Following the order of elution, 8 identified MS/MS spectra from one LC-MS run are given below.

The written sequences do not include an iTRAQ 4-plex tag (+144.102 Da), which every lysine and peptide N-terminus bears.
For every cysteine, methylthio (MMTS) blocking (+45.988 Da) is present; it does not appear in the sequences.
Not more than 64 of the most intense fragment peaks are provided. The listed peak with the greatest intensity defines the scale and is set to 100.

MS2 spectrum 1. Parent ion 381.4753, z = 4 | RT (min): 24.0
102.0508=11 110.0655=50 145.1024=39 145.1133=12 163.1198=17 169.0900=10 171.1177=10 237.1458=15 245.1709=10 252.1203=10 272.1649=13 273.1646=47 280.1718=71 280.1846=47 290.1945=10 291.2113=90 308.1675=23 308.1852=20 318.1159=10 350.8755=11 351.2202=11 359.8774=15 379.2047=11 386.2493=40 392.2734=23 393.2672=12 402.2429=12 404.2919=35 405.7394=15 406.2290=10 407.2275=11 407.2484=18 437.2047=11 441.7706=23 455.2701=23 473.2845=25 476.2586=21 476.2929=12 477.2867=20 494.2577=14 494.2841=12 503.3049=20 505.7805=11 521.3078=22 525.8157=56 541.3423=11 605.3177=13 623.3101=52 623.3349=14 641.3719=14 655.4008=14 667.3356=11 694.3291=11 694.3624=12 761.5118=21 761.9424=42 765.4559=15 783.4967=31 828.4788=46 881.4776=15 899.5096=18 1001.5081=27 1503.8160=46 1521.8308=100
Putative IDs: {"QISPAVQNHLK": "99%"}
Explained intensity: 27%
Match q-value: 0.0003
Fragment ions: 291.2113 = y1, 525.8157 = y8(2+), 273.1646 = b1, 386.2493 = b2, 404.2919 = y2, 473.2845 = b3, 441.7706 = y6(2+), 455.2701 = b3-H2O, 477.2867 = y7(2+), 641.3719 = b5, 655.4008 = y4, 350.8755 = y8(3+), 245.1709 = a1

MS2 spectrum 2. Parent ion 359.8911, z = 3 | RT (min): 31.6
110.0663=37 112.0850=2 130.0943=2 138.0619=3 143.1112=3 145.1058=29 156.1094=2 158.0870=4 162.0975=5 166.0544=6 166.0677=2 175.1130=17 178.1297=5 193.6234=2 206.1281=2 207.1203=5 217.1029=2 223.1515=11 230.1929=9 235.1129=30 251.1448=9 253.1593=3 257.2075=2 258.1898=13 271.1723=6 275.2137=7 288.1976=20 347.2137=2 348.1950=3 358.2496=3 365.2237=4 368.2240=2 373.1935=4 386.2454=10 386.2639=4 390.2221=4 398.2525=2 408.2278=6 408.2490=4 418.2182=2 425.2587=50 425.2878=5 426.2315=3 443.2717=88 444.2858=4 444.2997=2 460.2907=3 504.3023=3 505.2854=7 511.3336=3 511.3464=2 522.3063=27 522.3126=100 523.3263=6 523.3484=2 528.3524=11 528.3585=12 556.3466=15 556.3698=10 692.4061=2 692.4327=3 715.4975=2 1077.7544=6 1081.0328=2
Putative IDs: {"IQGIPHLR": "90%"}
Explained intensity: 53%
Fragment ions: 522.3126 = y4, 443.2717 = b3, 425.2587 = y3, 288.1976 = y2, 556.3466 = b4, 258.1898 = b1, 528.3585 = a4, 386.2454 = b2, 230.1929 = a1, 505.2854 = y4-NH3, 271.1723 = y2-NH3, 408.2278 = y3-NH3, 504.3023 = y4-H2O, 692.4327 = y6, 358.2496 = a2, 112.0850 = imm(R-NH3)

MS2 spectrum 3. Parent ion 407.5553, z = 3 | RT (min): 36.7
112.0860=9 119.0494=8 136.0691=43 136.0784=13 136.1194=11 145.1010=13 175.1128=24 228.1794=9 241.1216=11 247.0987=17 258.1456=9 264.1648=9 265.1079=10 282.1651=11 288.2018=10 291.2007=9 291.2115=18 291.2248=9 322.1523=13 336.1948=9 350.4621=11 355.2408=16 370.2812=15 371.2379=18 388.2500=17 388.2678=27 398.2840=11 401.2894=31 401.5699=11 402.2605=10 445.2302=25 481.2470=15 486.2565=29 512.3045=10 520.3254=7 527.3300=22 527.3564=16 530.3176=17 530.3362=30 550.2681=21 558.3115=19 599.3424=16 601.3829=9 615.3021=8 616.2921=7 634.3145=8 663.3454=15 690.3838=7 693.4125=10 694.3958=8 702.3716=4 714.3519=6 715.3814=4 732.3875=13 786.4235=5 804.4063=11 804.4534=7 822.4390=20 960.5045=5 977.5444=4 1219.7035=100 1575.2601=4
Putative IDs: {"HYLLDLM(+15.99)R": "99%"}
Explained intensity: 17%
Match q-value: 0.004
Fragment ions: 445.2302 = b2, 550.2681 = y4, 558.3115 = b3, 371.2379 = y3-CH4SO, 530.3176 = a3, 663.3454 = y5, 322.1523 = y2, 282.1651 = b1, 112.0860 = imm(R-NH3), 786.4235 = b5

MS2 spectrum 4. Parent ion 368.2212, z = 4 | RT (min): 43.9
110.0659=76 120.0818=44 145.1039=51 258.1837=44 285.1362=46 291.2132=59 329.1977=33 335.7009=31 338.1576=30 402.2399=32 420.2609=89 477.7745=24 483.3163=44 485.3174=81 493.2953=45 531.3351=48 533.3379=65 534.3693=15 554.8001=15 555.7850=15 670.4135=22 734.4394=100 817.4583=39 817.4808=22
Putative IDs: {"IINPAFHLEK": "85%", "IINPAFHIEK": "10%"}
Explained intensity: 41%
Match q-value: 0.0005
Fragment ions (best match): 420.2609 = y2, 485.3174 = b3, 533.3379 = y3, 291.2132 = y1, 120.0818 = imm(F), 817.4583 = y5, 402.2399 = y2-H2O, 335.7009 = y4(2+)

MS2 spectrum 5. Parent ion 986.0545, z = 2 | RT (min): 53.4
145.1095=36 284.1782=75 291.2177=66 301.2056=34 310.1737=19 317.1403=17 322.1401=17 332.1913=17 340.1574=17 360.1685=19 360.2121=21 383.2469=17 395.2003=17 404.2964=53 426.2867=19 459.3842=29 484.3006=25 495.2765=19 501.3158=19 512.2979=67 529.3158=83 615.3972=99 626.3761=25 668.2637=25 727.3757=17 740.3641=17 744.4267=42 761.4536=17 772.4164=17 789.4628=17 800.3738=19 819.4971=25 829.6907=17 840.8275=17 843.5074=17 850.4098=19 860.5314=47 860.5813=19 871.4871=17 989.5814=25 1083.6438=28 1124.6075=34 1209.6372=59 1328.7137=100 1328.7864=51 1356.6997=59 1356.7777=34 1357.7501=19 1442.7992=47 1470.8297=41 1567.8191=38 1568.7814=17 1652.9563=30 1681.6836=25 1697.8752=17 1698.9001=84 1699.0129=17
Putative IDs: {"RVEPYVTYGFPNLK": "99%"}
Explained intensity: 49%
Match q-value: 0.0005
Protein match: Large ribosomal subunit protein uL30y (RPL7B, P60040)
Fragment ions: 1328.7137 = y10-NH3, 615.3972 = y4, 529.3158 = b3, 512.2979 = b3-NH3, 291.2177 = y1, 1209.6372 = b9, 1356.6997 = b10, 404.2964 = y2, 1442.7992 = y11, 1567.8191 = b12, 145.1095 = whole tag, 301.2056 = b1, 819.4971 = y6, 626.3761 = b4, 495.2765 = b7(2+), 501.3158 = y3-NH3, 383.2469 = b2-NH3, 322.1401 = TYG internal, 727.3757 = b11(2+), 772.4164 = b5-NH3, 871.4871 = b6-NH3

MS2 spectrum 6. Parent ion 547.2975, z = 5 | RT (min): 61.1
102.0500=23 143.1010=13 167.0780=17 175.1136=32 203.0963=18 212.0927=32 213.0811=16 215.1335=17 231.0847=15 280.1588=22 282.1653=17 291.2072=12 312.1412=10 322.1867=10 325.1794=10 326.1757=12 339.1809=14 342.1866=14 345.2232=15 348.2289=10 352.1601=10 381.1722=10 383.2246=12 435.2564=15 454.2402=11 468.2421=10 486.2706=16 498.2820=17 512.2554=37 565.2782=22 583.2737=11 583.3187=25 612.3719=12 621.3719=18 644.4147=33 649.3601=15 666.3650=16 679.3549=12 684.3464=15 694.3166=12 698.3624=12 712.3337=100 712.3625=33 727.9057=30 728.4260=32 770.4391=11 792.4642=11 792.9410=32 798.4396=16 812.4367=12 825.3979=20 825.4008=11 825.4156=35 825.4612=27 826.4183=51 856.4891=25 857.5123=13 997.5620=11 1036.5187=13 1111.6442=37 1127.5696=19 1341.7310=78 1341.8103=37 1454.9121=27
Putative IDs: {"HTEAEIPNLEITEVRPDVSLVAR": "99%"}
Explained intensity: 35%
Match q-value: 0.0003
Fragment ions: 712.3337 = b5, 1341.7310 = y12, 512.2554 = b3, 1111.6442 = y10, 825.4156 = b6, 644.4147 = y6, 727.9057 = y13(2+), 856.4891 = y8, 565.2782 = b4-H2O, 498.2820 = y9-NH3(2+), 282.1653 = b1, 345.2232 = y3, 1036.5187 = b8, 694.3166 = b5-H2O

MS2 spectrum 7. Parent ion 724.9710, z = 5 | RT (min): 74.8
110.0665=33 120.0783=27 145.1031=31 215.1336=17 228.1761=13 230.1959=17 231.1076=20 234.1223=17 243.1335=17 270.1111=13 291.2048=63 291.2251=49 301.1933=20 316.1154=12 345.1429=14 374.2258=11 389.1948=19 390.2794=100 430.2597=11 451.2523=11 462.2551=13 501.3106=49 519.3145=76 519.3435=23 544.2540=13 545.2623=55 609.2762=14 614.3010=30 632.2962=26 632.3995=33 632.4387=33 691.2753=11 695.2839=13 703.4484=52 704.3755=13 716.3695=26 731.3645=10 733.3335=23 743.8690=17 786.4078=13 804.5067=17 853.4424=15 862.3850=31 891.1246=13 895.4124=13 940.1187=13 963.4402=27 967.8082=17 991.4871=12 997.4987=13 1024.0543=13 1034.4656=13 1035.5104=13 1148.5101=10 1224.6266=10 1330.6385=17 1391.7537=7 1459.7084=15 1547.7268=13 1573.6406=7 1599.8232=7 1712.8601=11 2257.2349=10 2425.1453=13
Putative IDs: {"IDGDSTETANSLLHIHNM(+15.99)VM(+15.99)SLNFTAIEVK": "90%"}
Explained intensity: 46%
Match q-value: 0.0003
Fragment ions: 390.2794 = y2, 519.3145 = y3, 545.2623 = b4, 703.4484 = y5, 501.3106 = y3-H2O, 632.3995 = y4, 862.3850 = b7, 614.3010 = b5-H2O, 120.0783 = imm(F), 963.4402 = b8, 632.2962 = b5, 733.3335 = b6, 230.1959 = a1, 804.5067 = y6, 1330.6385 = b12-H2O, 1459.7084 = b25(2+), 1034.4656 = b9, 2425.1453 = b21-H2O, 1148.5101 = b10

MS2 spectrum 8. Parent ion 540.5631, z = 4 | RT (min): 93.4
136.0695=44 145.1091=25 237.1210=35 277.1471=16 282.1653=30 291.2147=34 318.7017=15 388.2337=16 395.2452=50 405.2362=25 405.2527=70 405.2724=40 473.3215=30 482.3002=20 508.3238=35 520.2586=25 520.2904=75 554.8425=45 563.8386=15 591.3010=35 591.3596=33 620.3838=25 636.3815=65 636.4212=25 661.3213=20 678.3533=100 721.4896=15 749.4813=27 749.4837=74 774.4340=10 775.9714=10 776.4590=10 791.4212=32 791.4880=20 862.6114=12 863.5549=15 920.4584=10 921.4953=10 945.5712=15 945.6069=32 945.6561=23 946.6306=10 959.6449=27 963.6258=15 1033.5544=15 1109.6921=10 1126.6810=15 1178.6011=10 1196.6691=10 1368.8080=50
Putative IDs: {"HLIQLLTYLELSADNK": "99%"}
Explained intensity: 51%
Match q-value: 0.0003
Fragment ions: 678.3533 = y5, 520.2904 = y3, 405.2527 = y2, 1368.8080 = b10, 395.2452 = b2, 554.8425 = b8-H2O(2+), 291.2147 = y1, 945.6069 = b7-H2O, 282.1653 = b1, 749.4813 = b5, 145.1091 = whole tag, 620.3838 = b9(2+), 661.3213 = y5-NH3, 482.3002 = b7(2+), 388.2337 = y2-NH3, 563.8386 = b8(2+), 963.6258 = b7, 1126.6810 = b8, 318.7017 = b4(2+), 1033.5544 = y8, 775.9714 = b12-H2O(2+), 776.4590 = b12-NH3(2+), 1178.6011 = y9-H2O

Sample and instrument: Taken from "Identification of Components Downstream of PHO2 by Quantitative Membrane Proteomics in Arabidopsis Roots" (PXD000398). Sample species: Arabidopsis thaliana. Conditions of this sample: material: root; fraction: SCX fraction 48. The proteins had been digested by trypsin. Spectra were acquired on TripleTOF 5600.